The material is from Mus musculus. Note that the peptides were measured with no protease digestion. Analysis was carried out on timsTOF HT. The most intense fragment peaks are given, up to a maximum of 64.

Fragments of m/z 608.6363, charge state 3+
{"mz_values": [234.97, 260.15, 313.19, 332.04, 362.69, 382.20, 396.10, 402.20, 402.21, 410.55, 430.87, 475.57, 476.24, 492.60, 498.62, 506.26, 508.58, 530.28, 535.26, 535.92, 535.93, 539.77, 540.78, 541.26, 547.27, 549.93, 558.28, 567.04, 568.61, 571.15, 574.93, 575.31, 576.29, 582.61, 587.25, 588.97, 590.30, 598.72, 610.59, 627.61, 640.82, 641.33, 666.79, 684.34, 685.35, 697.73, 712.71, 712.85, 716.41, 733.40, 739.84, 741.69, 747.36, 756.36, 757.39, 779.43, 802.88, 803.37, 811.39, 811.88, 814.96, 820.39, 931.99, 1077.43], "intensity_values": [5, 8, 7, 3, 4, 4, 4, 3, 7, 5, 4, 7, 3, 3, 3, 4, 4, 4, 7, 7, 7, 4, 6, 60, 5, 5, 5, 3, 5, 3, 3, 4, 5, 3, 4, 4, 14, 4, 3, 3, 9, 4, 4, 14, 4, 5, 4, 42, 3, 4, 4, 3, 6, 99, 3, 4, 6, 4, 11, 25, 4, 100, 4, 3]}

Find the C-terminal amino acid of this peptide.
Arginine, i.e. R.

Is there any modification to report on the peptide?
Modifications to report: none.

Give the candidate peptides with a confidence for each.
AIQSGSTTQFHFGMRR (confident, 99%)

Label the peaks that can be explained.
260.15 = y4²⁺; 313.19 = b3; 382.20 = b4-H2O; 402.21 = y6²⁺; 539.77 = y8²⁺; 547.27 = y14³⁺; 590.30 = y9²⁺; 640.82 = y10²⁺; 684.34 = y11²⁺; 712.85 = y12²⁺; 747.36 = b14²⁺; 756.36 = y13²⁺; 811.39 = y14-H2O²⁺; 811.88 = y14-NH3²⁺; 820.39 = y14²⁺